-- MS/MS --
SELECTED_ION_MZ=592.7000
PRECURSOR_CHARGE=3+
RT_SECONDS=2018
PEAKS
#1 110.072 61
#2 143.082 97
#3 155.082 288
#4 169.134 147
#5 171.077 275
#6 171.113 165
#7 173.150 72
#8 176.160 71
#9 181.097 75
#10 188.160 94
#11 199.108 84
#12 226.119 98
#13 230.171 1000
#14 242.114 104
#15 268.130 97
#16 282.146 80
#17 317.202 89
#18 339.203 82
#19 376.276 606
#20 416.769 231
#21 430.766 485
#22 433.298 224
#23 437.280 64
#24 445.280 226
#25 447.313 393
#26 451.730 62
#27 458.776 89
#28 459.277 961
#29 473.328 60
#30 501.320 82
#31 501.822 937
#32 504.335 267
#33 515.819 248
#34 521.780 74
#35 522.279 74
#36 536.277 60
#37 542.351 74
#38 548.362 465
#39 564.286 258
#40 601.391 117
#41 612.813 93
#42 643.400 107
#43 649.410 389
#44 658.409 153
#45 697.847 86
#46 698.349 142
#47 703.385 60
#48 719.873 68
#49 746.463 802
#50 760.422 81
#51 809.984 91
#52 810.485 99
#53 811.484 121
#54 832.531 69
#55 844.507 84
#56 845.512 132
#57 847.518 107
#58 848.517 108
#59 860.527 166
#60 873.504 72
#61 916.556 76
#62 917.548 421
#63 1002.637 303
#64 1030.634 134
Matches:
  [TMT6plex]-SK[TMT6plex]GEGIPTTAK[TMT6plex]: 99%
Mods: a TMT 6/10/11-plex tag on the N-terminus, a TMT 6/10/11-plex tag on K2 and a TMT 6/10/11-plex tag on K11; Molecular formula: C70[13C]12H141N16[15N]3O23; Theoretical neutral mass: 1775.0761 Da; Matched intensity: 53%; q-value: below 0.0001; Protein match: Voltage-dependent L-type calcium channel subunit alpha-1S (Cacna1s, Q02789); Location: 709-719; Organism: Mus musculus; Measured neutral mass: 1775.078 Da; Residues whose order the peaks leave open: K2-E4
Matched peaks:
- 376.276: y1
- 447.313: y2
- 548.362: y3
- 649.410: y4
- 746.463: y5
- 317.202: b1
- 860.527: b4
- 430.766: b4^2+
- 917.548: b5
- 459.277: b5^2+
- 1030.634: b6
- 515.819: b6^2+
- 832.531: a4
- 1002.637: a6
- 171.113: internal GI
- 181.097: internal PT-18
- 199.108: internal PT
- 230.171: intact tag

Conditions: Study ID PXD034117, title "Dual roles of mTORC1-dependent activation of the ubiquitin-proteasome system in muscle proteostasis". Derived from Mus musculus. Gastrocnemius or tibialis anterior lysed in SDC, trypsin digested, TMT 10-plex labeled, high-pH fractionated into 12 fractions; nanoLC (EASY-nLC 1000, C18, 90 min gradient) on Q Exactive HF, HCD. Sample conditions: material: skeletal muscle. Proteolysis: trypsin. Run on Q Exactive HF.